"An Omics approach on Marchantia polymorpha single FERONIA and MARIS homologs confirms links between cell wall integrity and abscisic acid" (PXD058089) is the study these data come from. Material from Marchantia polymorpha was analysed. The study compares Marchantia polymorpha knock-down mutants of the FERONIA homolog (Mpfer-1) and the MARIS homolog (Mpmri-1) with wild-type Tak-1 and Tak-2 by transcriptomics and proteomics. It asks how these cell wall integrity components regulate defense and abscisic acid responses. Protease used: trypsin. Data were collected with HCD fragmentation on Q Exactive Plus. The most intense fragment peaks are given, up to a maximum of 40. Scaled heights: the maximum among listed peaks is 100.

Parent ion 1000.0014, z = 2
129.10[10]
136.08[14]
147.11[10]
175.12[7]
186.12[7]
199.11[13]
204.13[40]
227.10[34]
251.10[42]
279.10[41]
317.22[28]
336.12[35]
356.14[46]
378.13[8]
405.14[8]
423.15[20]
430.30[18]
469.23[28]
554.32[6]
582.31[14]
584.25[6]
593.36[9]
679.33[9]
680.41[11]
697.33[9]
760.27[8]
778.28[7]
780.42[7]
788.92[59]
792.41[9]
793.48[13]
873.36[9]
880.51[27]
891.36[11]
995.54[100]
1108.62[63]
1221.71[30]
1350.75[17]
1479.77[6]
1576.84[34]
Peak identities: y1 +K (147.11) | y2 +G (204.13) | y3 +L (317.22) | y4 +L (430.30) | y5 +Y (593.36) | y7 +LS (793.48) | y8 +S (880.51) | y9 +N(deam) (995.54) | y10 +L (1108.62) | y11 +L (1221.71) | y12 +E (1350.75) | y14 +PE (1576.84) | y14^2 (788.92) | b2 +DY (279.10) | b3 +G (336.12) | b4 +S (423.15) | b7 +PEE (778.28) | y1-H2O (129.10) | y2-H2O (186.12) | y14-NH3^2 (780.42) | b4-H2O (405.14) | b7-H2O (760.27) | b8-H2O (873.36) | a2 (251.10) | int. PE-CO (199.11) | int. PE (227.10) | int. PEE (356.14) | int. PEEL (469.23) | int. PEELL (582.31) | imm(Y) (136.08)
Best match: DYGSPEELLN(deam)SLSYLLGK
Confidence: firm
PTMs: deamidation on N10
Theoretical neutral mass: 1997.9834 Da
Bonds covered: 14 of 17
From protein: 23 kDa subunit of oxygen evolving system of photosystem II (AXG93_3817s1310, A0A176W0G6)
Residues: 159-176
Neutral mass: 1997.988 Da
Order not shown by the fragments: D1-Y2, P5-E6, L12-S13